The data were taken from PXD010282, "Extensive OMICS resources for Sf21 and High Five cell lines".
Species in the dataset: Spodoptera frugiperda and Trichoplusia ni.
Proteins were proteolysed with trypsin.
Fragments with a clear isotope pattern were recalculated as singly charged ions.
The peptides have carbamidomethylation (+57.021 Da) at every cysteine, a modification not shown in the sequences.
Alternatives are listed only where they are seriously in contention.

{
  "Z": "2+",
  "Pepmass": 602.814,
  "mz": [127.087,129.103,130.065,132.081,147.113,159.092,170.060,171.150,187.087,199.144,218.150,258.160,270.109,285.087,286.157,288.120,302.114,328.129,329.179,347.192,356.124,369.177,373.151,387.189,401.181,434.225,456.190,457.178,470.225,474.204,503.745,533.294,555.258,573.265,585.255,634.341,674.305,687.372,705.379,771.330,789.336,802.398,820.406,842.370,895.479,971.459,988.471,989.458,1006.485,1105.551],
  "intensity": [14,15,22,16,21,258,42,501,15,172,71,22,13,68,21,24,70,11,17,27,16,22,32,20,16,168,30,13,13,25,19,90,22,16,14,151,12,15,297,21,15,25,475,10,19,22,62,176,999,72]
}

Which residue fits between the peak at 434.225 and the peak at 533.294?
A residue mass of 99.068, that of valine (V), matches the observed gap of 99.069.

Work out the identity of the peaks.
147.113 -> y1, 218.150 -> y2, 347.192 -> y3, 434.225 -> y4, 533.294 -> y5, 634.341 -> y6, 705.379 -> y7, 820.406 -> y8, 1006.485 -> y9, 503.745 -> y9 2+, 1105.551 -> y10, 199.144 -> b2, 129.103 -> y1-H2O, 329.179 -> y3-H2O, 687.372 -> y7-H2O, 802.398 -> y8-H2O, 988.471 -> y9-H2O, 989.458 -> y9-NH3, 171.150 -> a2, 258.160 -> int(VW-CO), 270.109 -> int(DAT-H2O), 286.157 -> int(VW), 288.120 -> int(DAT), 302.114 -> int(WD), 373.151 -> int(WDA), 387.189 -> int(DATV), 401.181 -> int(VWD), 159.092 -> imm(W)

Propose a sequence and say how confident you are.
VVWDATVSEAK (prob. 99%)

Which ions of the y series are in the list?
y1, y2, y3, y4, y5, y6, y7, y8, y9 and y10.

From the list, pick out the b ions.
b2.